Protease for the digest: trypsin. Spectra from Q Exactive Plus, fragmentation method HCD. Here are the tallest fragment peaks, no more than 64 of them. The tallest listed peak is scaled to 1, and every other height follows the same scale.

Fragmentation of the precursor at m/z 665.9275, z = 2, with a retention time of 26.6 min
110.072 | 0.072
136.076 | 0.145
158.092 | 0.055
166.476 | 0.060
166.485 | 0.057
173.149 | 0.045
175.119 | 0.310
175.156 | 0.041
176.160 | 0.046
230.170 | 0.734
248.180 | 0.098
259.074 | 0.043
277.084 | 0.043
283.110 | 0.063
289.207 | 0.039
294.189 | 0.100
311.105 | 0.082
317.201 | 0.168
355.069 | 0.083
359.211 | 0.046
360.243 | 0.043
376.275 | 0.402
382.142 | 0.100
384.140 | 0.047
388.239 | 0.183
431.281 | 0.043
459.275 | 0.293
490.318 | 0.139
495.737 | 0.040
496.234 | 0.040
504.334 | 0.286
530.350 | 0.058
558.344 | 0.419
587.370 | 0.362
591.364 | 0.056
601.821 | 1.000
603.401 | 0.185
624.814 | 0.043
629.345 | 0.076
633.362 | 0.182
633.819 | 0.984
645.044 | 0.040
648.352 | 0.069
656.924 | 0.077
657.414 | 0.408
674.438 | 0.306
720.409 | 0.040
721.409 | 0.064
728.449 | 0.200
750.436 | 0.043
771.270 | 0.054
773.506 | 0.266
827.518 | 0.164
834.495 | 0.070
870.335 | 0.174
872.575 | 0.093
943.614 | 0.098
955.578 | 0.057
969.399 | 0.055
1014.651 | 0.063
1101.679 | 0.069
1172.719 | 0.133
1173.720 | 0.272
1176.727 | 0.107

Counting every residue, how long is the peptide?
9 residues in total.

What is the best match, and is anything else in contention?
[TMT6plex]-SAAVVAVQK[TMT6plex]
Confidence: 99%

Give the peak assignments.
- 230.17: tag ion
- 289.21: a1
- 317.20: b1
- 360.24: a2
- 376.28: y1
- 388.24: b2
- 431.28: a3
- 459.28: b3
- 504.33: y2
- 530.35: a4
- 558.34: b4
- 603.40: y3
- 656.92: precursor-H2O++
- 657.41: b5
- 674.44: y4
- 728.45: b6
- 773.51: y5
- 827.52: b7
- 872.58: y6
- 943.61: y7
- 955.58: b8
- 1014.65: y8

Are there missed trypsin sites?
No.

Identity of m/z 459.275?
It is b3 at m/z 459.275: the first 3 residues (SAA), charge 1+.